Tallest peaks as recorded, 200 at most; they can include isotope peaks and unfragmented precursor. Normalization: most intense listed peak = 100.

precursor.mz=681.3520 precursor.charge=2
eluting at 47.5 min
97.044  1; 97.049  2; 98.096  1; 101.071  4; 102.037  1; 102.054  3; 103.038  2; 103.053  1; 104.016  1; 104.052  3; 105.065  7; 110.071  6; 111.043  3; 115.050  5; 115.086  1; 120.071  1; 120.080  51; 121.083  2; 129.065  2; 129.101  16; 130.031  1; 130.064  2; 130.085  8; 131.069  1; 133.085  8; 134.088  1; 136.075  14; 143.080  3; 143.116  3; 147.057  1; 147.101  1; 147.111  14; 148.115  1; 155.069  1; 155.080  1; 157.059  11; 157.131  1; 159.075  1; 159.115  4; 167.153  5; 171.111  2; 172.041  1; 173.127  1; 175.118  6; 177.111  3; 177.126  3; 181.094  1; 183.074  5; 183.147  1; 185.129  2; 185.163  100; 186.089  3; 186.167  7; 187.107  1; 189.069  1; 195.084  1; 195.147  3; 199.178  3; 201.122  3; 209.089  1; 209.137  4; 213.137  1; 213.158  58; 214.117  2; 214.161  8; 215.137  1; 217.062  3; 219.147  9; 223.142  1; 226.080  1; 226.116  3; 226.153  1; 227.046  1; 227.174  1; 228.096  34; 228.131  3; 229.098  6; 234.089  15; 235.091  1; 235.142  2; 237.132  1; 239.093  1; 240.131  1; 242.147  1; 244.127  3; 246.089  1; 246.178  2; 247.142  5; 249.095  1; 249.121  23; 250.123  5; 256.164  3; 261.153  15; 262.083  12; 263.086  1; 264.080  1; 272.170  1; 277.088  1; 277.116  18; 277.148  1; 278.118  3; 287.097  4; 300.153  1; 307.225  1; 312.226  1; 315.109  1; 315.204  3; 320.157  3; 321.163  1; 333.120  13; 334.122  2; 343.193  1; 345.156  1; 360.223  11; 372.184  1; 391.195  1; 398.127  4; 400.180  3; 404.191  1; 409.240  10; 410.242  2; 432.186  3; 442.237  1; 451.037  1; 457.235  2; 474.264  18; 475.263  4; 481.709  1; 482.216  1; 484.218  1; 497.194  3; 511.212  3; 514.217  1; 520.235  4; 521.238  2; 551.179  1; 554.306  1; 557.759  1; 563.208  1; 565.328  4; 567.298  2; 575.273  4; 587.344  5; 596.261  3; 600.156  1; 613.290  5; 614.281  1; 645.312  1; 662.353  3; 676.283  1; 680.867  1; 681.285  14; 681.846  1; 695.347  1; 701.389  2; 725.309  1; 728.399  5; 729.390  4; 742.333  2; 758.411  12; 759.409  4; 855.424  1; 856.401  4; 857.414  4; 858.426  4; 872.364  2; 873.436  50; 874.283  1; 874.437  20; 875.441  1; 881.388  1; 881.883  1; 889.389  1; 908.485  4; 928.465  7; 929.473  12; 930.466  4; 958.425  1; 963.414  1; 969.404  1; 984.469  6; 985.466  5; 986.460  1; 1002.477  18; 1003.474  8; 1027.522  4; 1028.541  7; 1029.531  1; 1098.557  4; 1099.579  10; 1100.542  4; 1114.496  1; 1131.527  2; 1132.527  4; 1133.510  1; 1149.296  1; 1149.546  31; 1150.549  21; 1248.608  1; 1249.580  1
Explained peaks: 147.111 (y1 +K), 261.153 (y2 +N), 474.264 (y4 +NV), 587.344 (y5 +I), 701.389 (y6 +N), 758.411 (y7 +G), 873.436 (y8 +D), 1149.546 (y10 +FE), 575.273 (y10 2+), 1248.608 (y11 +V), 213.158 (b2 +IV), 360.223 (b3 +F), 1002.477 (b9), 129.101 (y1-H2O), 130.085 (y1-NH3), 244.127 (y2-NH3), 343.193 (y3-NH3), 457.235 (y4-NH3), 855.424 (y8-H2O), 856.401 (y8-NH3), 1131.527 (y10-H2O), 1132.527 (y10-NH3), 195.147 (b2-H2O), 984.469 (b9-H2O), 185.163 (a2), 214.117 (int NV), 219.147 (int VF-CO), 228.131 (int NI), 247.142 (int VF), 249.121 (int FE-CO), 277.116 (int FE), 287.097 (int DGN), 400.180 (int DGNI), 102.054 (Imm-E), 120.080 (Imm-F), 121.083 (Imm-F M+1), 148.115 (y1 M+1), 186.167 (a2 M+1), 214.161 (b2 M+1), 250.123 (int FE-CO M+1), 278.118 (int FE M+1), 475.263 (y4 M+1), 759.409 (y7 M+1), 874.437 (y8 M+1), 875.441 (y8 M+2), 985.466 (b9-H2O M+1), 1003.474 (b9 M+1), 1150.549 (y10 M+1)
Candidates:
#1 IVFEDGNINVNK	0.90
PTMs: none
Formula: C60H96N16O20
Calculated monoisotopic mass: 1360.6987 Da
Error: -6.8 ppm
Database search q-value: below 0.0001
Protein: Dihydropyrimidinase-related protein 1 (CRMP1, Q14194)
Position in protein: 452-463
Observed mass: 1360.689 Da
Order taken from the database: none
Likely also present: SC(+71.04)AVAEYGVYVK/2 at m/z 680.33, with 246.178 (y2), 262.083 (b2), 333.120 (b3), 409.240 (y3), 432.186 (b4), 565.328 (y5), 928.465 (y8)

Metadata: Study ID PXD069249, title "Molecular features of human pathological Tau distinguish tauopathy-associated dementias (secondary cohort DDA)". The sample was obtained from Homo sapiens. Recorded for this sample: material: brain tissue, Brodmann area 39; extract: sarkosyl-insoluble fraction; clinical group: Pick's disease. Digestion enzyme: trypsin. Note that the data were acquired on Q Exactive HF with HCD fragmentation.